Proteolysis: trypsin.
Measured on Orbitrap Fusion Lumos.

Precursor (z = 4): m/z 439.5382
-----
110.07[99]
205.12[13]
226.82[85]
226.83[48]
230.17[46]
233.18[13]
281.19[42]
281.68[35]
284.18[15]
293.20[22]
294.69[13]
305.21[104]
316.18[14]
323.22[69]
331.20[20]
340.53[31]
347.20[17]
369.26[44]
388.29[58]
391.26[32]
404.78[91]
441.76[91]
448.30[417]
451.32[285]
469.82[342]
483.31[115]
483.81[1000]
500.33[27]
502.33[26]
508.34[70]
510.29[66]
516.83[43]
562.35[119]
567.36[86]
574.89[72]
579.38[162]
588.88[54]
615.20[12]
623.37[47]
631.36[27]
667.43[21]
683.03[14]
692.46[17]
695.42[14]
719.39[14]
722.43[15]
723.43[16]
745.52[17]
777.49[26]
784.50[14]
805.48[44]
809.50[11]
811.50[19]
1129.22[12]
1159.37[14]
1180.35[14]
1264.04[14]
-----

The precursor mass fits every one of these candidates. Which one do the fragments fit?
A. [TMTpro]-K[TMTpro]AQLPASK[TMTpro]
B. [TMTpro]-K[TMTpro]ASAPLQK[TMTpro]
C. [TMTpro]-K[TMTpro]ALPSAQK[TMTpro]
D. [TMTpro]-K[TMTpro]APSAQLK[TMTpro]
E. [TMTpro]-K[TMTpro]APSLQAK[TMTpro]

(B)
Match counts for b and y ions: 3 for A, 8 for B, 5 for C, 4 for D and 3 for E.

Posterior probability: 0.99
Marked peaks: y2-NH3(2+) = 281.68, whole tag = 305.21, b1(2+) = 369.26, b2(2+) = 404.78, b3(2+) = 448.30, y1 = 451.32, b4(2+) = 483.81, y2-NH3 = 562.35, y2 = 579.38, b6(2+) = 588.88, y3 = 692.46